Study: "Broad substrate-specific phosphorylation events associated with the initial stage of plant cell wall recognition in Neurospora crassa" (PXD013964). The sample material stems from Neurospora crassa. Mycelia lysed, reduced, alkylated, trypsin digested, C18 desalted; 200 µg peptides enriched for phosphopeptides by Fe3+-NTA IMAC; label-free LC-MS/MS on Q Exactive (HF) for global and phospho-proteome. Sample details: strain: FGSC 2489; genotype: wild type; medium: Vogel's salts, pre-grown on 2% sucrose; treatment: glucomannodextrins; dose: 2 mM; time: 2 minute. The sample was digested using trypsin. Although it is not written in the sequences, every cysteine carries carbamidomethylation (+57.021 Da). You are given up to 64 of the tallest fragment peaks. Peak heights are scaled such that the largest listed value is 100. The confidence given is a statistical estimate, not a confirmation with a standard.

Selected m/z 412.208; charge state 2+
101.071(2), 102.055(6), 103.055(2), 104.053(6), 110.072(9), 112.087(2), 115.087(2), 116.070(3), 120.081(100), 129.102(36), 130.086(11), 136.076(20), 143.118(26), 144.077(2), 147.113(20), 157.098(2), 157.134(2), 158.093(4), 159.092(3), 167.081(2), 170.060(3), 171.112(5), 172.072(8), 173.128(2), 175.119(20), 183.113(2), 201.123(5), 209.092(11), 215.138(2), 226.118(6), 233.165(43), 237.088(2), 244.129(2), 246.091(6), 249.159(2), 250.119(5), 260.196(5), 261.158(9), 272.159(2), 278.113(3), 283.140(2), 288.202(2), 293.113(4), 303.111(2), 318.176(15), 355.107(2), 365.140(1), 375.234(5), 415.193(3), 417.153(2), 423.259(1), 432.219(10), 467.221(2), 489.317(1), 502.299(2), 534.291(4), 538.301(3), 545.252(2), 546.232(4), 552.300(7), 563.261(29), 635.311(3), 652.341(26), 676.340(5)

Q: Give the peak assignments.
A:
mz,ion
104.053,imm(M)
120.081,imm(F)
129.102,y1-H2O
130.086,y1-NH3
144.077,internal NG-CO
147.113,y1
172.072,internal NG
233.165,a2
244.129,y2-NH3
246.091,internal MN
261.158,b2
303.111,internal MNG
318.176,y3
415.193,y4-NH3
417.153,internal MNGN
432.219,y4
545.252,b5-H2O
546.232,b5-NH3
563.261,b5
676.340,y6

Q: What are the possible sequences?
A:
- FIMNGNK 0.99

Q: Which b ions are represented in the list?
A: b2 and b5.

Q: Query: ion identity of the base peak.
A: mz=120.081; ion=imm(F); description=the immonium ion of phenylalanine

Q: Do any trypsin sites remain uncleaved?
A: None were missed.